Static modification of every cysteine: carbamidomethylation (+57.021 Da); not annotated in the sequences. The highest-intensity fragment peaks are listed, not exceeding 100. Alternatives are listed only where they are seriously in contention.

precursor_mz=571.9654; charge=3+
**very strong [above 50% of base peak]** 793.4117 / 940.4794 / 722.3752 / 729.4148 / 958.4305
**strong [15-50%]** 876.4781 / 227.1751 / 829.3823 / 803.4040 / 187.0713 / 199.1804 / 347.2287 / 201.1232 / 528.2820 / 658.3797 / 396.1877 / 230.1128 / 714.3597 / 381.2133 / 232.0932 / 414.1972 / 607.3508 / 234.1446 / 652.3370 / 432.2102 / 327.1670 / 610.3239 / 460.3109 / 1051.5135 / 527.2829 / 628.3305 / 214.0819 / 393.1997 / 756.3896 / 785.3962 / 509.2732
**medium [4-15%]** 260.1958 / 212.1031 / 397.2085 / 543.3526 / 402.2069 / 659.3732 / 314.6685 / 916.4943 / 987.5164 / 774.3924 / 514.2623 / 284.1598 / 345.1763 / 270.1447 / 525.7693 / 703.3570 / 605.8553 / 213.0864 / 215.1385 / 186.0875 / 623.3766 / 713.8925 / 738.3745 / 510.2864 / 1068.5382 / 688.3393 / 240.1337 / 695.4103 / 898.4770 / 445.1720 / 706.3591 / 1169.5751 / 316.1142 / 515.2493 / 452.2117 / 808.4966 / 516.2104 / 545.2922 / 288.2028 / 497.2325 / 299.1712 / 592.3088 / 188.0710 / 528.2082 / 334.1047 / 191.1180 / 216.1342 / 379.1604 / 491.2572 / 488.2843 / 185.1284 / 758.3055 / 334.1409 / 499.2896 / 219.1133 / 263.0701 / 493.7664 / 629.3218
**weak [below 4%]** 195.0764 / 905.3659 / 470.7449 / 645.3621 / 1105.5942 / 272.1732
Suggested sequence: SGSLSLTQFADM(ox)ISLK
Probability: 0.99
Calculated monoisotopic mass: 1712.8655 Da
Precursor error: +5.2 ppm
Explained intensity: 45%
Cleavages seen: 12 of 15
Source protein: Desmoplakin (DSP, P15924)
Location: 2549-2564
Organism: Homo sapiens
Measured neutral mass: 1712.874 Da
Stretches of unproven order: S1-S3, L15-K16
Labelled peaks: y(2) +LK (260.20), y(3) +S (347.23), y(4) +I (460.31), y(5) +M(ox) (607.35), y(6) +D (722.38), y(7) +A (793.41), y(7)^2 (397.21), y(8) +F (940.48), y(8)^2 (470.74), y(9) +Q (1068.54), y(10) +T (1169.58), b(3) +SGS (232.09), b(4) +L (345.18), b(5) +S (432.21), b(6) +L (545.29), b(8) +TQ (774.39), y(5)-64 (543.35), y(6)-64 (658.38), y(7)-64 (729.41), y(8)-64 (876.48), y(9)-17 (1051.51), y(9)-18^2 (525.77), y(10)-64 (1105.59), b(3)-18 (214.08), b(4)-18 (327.17), b(5)-18 (414.20), b(6)-18 (527.28), b(7)-18 (628.33), b(8)-18 (756.39), int(ADM(ox)) (334.10), int(FAD) (334.14)

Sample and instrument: The sample was sourced from Homo sapiens. The sample: material: exosomes (extracellular vesicles) from AML blasts; clinical group: acute myeloid leukemia; method: LC-MS/MS, Q Exactive. The proteins underwent trypsin digestion. The fragmentation method was HCD.